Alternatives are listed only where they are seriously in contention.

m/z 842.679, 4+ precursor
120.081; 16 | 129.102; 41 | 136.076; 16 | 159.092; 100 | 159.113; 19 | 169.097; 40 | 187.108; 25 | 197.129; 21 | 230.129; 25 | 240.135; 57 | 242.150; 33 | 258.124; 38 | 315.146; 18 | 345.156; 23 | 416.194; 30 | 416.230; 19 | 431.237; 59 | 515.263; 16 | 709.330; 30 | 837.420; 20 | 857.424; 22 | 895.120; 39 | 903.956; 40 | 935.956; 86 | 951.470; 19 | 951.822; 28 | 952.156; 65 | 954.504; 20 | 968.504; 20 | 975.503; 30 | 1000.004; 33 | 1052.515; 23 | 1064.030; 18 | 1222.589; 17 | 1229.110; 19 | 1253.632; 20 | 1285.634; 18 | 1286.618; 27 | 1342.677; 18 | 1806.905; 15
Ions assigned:
y4 431.237
y6 +YD 709.330
y7 +K 837.420
y8 +N 951.470
y9 +T 1052.515
y17(2+) 935.956
y18(2+) +K 1000.004
y19(2+) +Q 1064.030
y23(2+) 1285.634
y23(3+) 857.424
y24(3+) +I 895.120
y26(3+) +GI 951.822
y27(3+) +A 975.503
b2 +VS 187.108
b5 +AWA 515.263
y11-CH4SO 1222.589
y17-CH4SO 1806.905
y17-CH4SO(2+) 903.956
y23-CH4SO(2+) 1253.632
b2-H2O 169.097
b3-H2O 240.135
a2 159.113
int. AW-CO 230.129
int. LQ 242.150
int. AW 258.124
int. WAG 315.146
int. SAW 345.156
int. SAWA 416.194
imm Y 136.076
imm W 159.092
y26(3+) isotope 952.156
Proposed peptide: VSAWAGIINSELQKPTSVSLSM[+15.9949]TNKYDAANR (high, 90%)
Modifications: oxidation on M22; Calculated monoisotopic mass: 3366.6878 Da; Bonds covered: 13 of 30; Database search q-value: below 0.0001; Residues whose order the peaks leave open: V1-S2, A3-W4, G6-I7, N9-L12, P15-M22, Y26-D27, A28-R31

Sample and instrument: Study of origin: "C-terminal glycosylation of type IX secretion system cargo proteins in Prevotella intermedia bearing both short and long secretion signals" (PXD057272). Species of origin: Prevotella intermedia ATCC 25611 = DSM 20706. Conditions of this sample: strain: ATCC 25611; medium: brain-heart infusion and tryptic soy broth with hemin, vitamin K and cysteine; time: 24 h growth. The protease here was trypsin. The mass spectrometer was Orbitrap Fusion Lumos.